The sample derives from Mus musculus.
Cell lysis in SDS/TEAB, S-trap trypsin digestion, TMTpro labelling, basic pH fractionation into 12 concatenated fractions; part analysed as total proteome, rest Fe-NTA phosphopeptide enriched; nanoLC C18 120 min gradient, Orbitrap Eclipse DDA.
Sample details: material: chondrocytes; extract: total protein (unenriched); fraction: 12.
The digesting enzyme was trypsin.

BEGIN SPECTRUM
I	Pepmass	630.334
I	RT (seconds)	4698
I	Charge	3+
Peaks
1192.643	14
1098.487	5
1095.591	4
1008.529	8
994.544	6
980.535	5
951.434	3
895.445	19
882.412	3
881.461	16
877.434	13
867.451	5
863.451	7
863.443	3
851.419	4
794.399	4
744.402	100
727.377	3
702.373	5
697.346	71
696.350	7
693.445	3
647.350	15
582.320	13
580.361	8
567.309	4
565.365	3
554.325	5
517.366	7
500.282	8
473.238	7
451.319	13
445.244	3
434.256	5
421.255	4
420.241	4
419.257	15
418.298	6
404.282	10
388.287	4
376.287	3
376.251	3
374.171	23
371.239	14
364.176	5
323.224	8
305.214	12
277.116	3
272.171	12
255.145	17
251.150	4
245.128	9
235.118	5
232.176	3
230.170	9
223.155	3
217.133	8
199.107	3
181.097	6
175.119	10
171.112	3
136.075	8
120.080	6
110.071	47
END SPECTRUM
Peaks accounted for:
m/z 175.119: y1+ +R
m/z 272.171: y2+ +P
m/z 371.239: y3+ +V
m/z 500.282: y4+ +E
m/z 647.350: y5+ +F
m/z 744.402: y6+ +P
m/z 881.461: y7+ +H
m/z 994.544: y8+ +L
m/z 1095.591: y9+ +T
m/z 1192.643: y10+ +P
m/z 419.257: b1+ +(tmtpro)-N
m/z 582.320: b2+ +Y
m/z 697.346: b3+ +D
m/z 794.399: b4+ +P
m/z 895.445: b5+ +T
m/z 1008.529: b6+ +L
m/z 255.145: y2-NH3+
m/z 727.377: y6-NH3+
m/z 863.451: y7-H2O+
m/z 877.434: b5-H2O+
m/z 554.325: a2+
m/z 867.451: a5+
m/z 980.535: a6+
m/z 171.112: internal-PT-CO
m/z 181.097: internal-PT-H2O
m/z 199.107: internal-PT
m/z 217.133: internal-PF-CO
m/z 223.155: internal-LH-CO
m/z 235.118: internal-HP
m/z 245.128: internal-PF
m/z 251.150: internal-LH
m/z 277.116: internal-FE
m/z 374.171: internal-PFE
m/z 473.238: internal-PFEV
m/z 110.071: Imm-H
m/z 120.080: Imm-F
m/z 136.075: Imm-Y
m/z 305.214: cleaved tag
Assignment: (tmtpro)-NYDPTLHPFEVPR
Confidence in the match: confident
Modified residues: a TMTpro tag on the N-terminus | Calculated mass: 1887.9804 Da | Explained intensity: 80% | Backbone bonds with an ion: 12 of 12 | Organism: Mus musculus | Measured neutral mass: 1887.980 Da